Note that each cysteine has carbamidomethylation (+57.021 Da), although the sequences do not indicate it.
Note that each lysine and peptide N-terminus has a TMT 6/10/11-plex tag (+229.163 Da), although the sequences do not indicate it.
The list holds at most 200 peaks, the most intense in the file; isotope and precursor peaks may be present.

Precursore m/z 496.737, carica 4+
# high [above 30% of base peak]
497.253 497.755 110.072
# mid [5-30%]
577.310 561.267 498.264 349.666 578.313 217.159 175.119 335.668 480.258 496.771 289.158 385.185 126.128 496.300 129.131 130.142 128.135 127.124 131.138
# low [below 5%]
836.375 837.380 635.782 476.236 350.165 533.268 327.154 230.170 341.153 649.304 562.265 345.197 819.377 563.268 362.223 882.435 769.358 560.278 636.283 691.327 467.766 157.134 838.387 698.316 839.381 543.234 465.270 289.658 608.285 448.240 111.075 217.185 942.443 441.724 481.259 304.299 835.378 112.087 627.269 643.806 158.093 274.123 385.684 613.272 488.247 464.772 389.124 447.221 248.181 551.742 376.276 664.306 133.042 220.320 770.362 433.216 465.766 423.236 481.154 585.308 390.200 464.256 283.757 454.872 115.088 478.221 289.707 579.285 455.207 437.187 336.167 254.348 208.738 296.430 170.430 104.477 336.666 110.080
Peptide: CGNHAICNNHPGTFR (0.99)
Modifications: only the fixed ones | Formula: C79[13C]4H127N28[15N]O24S2 | Matched intensity: 46% | Protein: Nidogen 1 (Nid1, F1LM84) | Organism: Rattus norvegicus
Assignments: 110.07 [imm. H] | 111.08 [imm. H 13C] | 112.09 [imm. R-NH3] | 126.13 [reporter ion] | 127.12 [reporter ion] | 128.14 [reporter ion] | 129.13 [reporter ion] | 130.14 [reporter ion] | 131.14 [reporter ion] | 133.04 [imm. C(cam)] | 158.09 [y1-NH3+] | 175.12 [y1+] | 230.17 [whole tag] | 274.12 [internal IC] | 289.16 [y5++] | 289.66 [y5++ 13C] | 341.15 [b4-NH3++] | 349.67 [b4++] | 350.17 [b4++ 13C] | 385.19 [b5++] | 385.68 [b5++ 13C] | 389.12 [internal CNN] | 390.20 [b1+] | 423.24 [y3+] | 433.22 [b6-NH3++] | 441.72 [b6++] | 447.22 [b2+] | 480.26 [y4+] | 481.26 [y4+ 13C] | 533.27 [a3+] | 543.23 [y9-NH3++] | 551.74 [y9++] | 560.28 [y5-NH3+] | 561.27 [b3+] | 577.31 [y5+] | 578.31 [y5+ 13C] | 608.29 [y10++] | 627.27 [b9-NH3++] | 635.78 [b9++] | 636.28 [b9++ 13C] | 643.81 [y11++] | 698.32 [b4+] | 769.36 [b5+] | 770.36 [b5+ 13C] | 882.44 [b6+] | 942.44 [y8+]

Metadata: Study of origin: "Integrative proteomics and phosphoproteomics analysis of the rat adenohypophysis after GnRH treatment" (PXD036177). Derived from Rattus norvegicus. Experimental condition: material: adenohypophysis; multiplexed conditions: negative control and GnRH (gonadorelin) treated. The peptides result from digestion with trypsin. Fragmentation: HCD; instrument: Q Exactive HF.